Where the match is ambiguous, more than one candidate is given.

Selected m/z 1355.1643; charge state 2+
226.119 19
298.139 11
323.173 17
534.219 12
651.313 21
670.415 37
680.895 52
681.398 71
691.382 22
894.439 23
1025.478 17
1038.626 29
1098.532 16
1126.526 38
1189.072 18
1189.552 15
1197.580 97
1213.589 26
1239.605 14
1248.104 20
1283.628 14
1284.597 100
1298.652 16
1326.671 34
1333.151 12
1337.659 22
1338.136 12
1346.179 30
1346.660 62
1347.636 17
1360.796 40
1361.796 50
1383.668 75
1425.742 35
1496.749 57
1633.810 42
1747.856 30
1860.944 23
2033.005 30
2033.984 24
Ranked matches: no peptide assigned
Neutral mass: 2708.314 Da

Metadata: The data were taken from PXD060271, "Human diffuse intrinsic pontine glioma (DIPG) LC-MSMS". The sample was obtained from Homo sapiens. Protein digestion was performed with trypsin. The instrument in this experiment was Q Exactive HF; ions were fragmented by HCD.